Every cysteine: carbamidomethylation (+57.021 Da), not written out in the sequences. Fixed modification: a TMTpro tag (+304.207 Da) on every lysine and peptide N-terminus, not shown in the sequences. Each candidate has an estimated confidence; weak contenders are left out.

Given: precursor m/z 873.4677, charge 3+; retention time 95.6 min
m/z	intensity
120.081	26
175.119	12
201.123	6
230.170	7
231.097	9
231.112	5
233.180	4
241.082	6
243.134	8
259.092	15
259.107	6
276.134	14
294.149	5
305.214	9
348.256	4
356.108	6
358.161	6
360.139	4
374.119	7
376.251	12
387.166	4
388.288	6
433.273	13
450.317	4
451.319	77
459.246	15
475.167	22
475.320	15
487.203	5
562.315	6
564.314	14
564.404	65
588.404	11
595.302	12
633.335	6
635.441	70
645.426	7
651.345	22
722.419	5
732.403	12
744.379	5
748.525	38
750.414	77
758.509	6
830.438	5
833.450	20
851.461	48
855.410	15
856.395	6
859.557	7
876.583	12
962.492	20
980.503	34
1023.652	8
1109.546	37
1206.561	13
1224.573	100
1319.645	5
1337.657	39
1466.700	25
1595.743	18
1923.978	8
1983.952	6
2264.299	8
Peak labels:
y_1: 451.319
y_2: 564.404
y_3: 635.441
y_4: 748.525
y_5: 876.583
y_6: 1023.652
b_1: 433.273
b_2: 564.314
b_3: 651.345
b_4: 750.414
b_5: 851.461
b_6: 980.503
b_7: 1109.546
b_8: 1224.573
b_9: 1337.657
b_10: 1466.700
b_11: 1595.743
b_14: 1983.952
y_5-NH3: 859.557
b_3-H2O: 633.335
b_4-H2O: 732.403
b_5-H2O: 833.450
b_6-H2O: 962.492
b_8-H2O: 1206.561
b_9-H2O: 1319.645
a_4: 722.419
internal VT: 201.123
internal TE: 231.097
internal EE-H2O: 241.082
internal LE: 243.134
internal EE: 259.092
internal FQ: 276.134
internal EED-H2O: 356.108
internal EDL: 358.161
internal TEE: 360.139
internal EED: 374.119
internal TEED: 475.167
internal EEDL: 487.203
imm. F: 120.081
whole tag: 305.214
Top hit: QMSVTEEDLEEFQLALK
Estimated probability: 99%
PTMs: only the fixed ones
Chemical formula: C103[13C]14H190N22[15N]4O38S
Precursor error: +0.3 ppm
Matched intensity: 83%
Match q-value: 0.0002
Observed mass: 2617.381 Da
Residues the ladder does not order: none

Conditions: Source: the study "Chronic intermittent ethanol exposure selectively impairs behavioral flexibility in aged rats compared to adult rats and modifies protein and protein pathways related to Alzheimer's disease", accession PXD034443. The analysed material came from Rattus norvegicus. The proteins underwent trypsin digestion. Data acquired on Q Exactive HF.